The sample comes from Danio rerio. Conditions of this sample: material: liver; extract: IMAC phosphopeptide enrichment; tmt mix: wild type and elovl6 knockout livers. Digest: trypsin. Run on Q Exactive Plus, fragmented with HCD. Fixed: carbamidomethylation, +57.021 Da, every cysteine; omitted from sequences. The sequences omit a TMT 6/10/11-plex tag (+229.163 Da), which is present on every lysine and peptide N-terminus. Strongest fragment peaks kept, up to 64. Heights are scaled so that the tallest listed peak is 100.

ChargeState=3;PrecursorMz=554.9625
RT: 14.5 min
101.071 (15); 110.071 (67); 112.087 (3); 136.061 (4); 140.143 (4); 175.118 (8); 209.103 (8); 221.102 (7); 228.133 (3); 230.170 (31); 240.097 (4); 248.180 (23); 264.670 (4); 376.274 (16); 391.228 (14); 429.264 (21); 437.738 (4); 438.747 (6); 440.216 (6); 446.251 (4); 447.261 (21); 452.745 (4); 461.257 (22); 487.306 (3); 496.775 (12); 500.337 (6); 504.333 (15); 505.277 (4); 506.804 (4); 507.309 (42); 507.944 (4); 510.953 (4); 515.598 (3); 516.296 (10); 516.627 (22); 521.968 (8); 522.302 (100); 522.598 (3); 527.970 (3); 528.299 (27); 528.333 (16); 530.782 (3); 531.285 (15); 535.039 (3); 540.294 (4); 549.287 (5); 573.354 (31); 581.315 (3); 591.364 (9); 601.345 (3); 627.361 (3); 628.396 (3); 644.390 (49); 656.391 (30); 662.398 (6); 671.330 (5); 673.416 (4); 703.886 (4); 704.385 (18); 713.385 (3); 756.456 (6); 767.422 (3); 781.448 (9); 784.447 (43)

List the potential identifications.
AQVQQHAS[Phospho]QK, probability 99%

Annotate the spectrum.
m/z 376.27: y1
m/z 504.33: y2
m/z 671.33: y3
m/z 440.22: y5^2
m/z 429.26: b2
m/z 528.33: b3
m/z 656.39: b4
m/z 784.45: b5
m/z 461.26: b6^2
m/z 496.78: b7^2
m/z 487.31: y2-NH3
m/z 573.35: y3-H3PO4
m/z 644.39: y4-H3PO4
m/z 781.45: y5-H3PO4
m/z 391.23: y5-H3PO4^2
m/z 767.42: b5-NH3
m/z 452.75: b6-NH3^2
m/z 531.29: b8-H3PO4^2
m/z 500.34: a3
m/z 628.40: a4
m/z 756.46: a5
m/z 522.30: precursor-H3PO4^3
m/z 549.29: precursor-NH3^3
m/z 209.10: internal HA
m/z 228.13: internal QV
m/z 101.07: Q immonium
m/z 110.07: H immonium
m/z 230.17: cleaved tag

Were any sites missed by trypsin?
Zero missed sites.

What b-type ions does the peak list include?
b2, b3, b4, b5, b6 and b7.

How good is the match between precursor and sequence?
Calculated m/z: 554.9625; error: 0.0 ppm.